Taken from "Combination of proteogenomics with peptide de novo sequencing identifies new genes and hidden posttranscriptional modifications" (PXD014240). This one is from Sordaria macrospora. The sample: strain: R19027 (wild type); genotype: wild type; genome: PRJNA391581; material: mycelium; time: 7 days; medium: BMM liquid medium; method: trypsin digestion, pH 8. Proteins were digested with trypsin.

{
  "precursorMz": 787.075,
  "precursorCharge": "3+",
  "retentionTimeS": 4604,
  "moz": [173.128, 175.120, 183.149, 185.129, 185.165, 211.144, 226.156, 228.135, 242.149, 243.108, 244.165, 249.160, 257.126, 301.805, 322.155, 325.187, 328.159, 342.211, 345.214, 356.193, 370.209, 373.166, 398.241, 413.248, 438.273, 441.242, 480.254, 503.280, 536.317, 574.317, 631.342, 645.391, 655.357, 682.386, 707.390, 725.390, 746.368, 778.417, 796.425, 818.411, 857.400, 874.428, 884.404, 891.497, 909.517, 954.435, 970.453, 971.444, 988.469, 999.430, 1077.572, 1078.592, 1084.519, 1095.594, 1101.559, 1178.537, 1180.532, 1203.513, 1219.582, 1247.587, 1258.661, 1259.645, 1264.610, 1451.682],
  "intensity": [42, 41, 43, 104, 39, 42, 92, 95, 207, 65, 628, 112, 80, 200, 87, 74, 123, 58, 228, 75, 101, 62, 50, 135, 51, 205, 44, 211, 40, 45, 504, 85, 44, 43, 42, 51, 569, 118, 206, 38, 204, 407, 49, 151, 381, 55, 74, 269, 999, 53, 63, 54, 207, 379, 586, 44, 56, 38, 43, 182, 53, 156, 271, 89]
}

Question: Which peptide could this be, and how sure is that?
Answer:
1. AIGAGALGAGGLWYLNQDGASATPK	99%

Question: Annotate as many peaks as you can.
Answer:
* 244.165 = y2
* 345.214 = y3
* 503.280 = y5
* 574.317 = y6
* 631.342 = y7
* 746.368 = y8
* 874.428 = y9
* 988.469 = y10
* 1101.559 = y11
* 1264.610 = y12
* 185.129 = b2
* 242.149 = b3
* 370.209 = b5
* 441.242 = b6
* 682.386 = b9
* 796.425 = b11
* 909.517 = b12
* 1095.594 = b13
* 1258.661 = b14
* 226.156 = y2-H2O
* 398.241 = y4-H2O
* 857.400 = y9-NH3
* 970.453 = y10-H2O
* 971.444 = y10-NH3
* 1084.519 = y11-NH3
* 1247.587 = y12-NH3
* 536.317 = b7-H2O
* 778.417 = b11-H2O
* 891.497 = b12-H2O
* 1077.572 = b13-H2O
* 342.211 = a5
* 413.248 = a6
* 228.135 = internal LN
* 243.108 = internal NQ
* 257.126 = internal GAGA
* 356.193 = internal LNQ

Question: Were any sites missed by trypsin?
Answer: Zero missed sites.

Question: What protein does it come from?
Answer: Peroxidase (SMACR_04573, A0A8S8ZYY6), residues 68 to 92.